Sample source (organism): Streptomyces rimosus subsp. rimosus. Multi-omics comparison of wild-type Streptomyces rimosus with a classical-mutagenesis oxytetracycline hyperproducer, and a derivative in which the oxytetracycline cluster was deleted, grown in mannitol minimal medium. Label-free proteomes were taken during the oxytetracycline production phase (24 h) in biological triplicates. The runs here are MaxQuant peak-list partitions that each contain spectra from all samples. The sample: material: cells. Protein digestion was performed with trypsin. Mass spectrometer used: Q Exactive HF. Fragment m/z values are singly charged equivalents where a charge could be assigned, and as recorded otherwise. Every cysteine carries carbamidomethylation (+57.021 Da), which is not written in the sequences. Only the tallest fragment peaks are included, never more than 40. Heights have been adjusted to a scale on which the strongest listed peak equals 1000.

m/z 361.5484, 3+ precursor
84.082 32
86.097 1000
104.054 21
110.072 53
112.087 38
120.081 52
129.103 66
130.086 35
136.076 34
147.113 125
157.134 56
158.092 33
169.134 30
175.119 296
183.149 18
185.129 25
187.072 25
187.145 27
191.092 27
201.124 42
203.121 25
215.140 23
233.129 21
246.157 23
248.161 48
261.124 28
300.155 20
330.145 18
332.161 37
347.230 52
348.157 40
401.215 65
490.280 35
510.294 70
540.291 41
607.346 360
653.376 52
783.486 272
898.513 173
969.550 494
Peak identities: imm(L/I) at 86.097, imm(R-NH3) at 112.087, a2 at 157.134, y1-NH3 at 158.092, y1 at 175.119, b2 at 185.129, internal-AD at 187.072, b3 at 300.155, y3 at 401.215, y4-NH3 at 540.291, y5-NH3 at 653.376, y6 at 783.486, y7 at 898.513, y8 at 969.550
Interpretation: IADLLRPER
Certainty: firm, 98%
PTMs: none
Explained intensity: 66%
Observed mass: 1081.623 Da